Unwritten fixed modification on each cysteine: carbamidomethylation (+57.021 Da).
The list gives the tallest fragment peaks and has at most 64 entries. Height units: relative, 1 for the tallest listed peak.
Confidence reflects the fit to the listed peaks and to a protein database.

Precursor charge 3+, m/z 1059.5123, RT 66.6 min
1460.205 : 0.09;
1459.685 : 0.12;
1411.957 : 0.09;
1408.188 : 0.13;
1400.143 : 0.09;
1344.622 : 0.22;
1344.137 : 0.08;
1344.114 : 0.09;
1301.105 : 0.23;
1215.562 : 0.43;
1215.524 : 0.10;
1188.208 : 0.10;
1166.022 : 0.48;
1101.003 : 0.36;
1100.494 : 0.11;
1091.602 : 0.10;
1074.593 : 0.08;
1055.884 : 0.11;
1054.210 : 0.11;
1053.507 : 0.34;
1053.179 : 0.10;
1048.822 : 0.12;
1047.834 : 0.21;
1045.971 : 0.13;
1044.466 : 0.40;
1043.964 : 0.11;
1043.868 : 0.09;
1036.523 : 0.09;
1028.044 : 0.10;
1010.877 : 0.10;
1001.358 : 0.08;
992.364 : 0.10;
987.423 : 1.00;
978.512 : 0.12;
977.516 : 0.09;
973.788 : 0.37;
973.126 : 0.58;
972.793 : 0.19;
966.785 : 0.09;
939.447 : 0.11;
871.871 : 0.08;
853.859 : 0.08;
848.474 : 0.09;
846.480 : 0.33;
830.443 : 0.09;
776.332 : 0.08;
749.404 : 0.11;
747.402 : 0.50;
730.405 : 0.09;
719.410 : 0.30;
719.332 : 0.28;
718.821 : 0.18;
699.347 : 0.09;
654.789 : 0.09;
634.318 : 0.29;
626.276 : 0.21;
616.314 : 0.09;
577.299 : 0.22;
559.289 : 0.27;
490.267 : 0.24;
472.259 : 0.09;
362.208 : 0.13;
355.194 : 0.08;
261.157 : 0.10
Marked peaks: b2 = 261.157, b3 = 362.208, b4-H2O = 472.259, b4 = 490.267, b5-H2O = 559.289, b5 = 577.299, b6-H2O = 616.314, y10^2+ = 626.276, b6 = 634.318, y11^2+ = 654.789, y13^2+ = 718.821, b13^2+ = 719.410, b7 = 747.402, y14^2+ = 776.332, b8 = 846.480, y27^3+ = 972.793, y27^3+ isotope = 973.126, b9 = 977.516, y18^2+ = 987.423, y19^2+ = 1043.964, parent-H2O^3+ = 1053.507, y20^2+ = 1100.494, y21^2+ = 1166.022, y22^2+ = 1215.562, y25^2+ = 1344.137
Putative peptide: FLTQSGIVMLLPHGMDGAGPEHSSCHIER
Reliability: 0.99
Modifications: only the fixed ones | Chemical formula: C136H214N40O42S3 | Calculated monoisotopic mass: 3175.5001 Da | Precursor error: +4.7 ppm | Intensity explained: 56% | Observed mass: 3175.515 Da | Residues the ladder does not order: F1-L2, P12-H13, G14-M15, G17-A18, P20-R29

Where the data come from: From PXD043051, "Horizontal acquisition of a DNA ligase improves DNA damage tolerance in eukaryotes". Organism(s): Adineta vaga. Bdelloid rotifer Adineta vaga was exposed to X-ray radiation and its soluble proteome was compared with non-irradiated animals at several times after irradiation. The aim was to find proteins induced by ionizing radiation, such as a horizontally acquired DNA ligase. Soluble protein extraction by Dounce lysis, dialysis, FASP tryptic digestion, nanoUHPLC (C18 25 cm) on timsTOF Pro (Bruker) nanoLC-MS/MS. Conditions of this sample: material: whole animal soluble protein extract. The protease used was trypsin. Spectra from timsTOF Pro.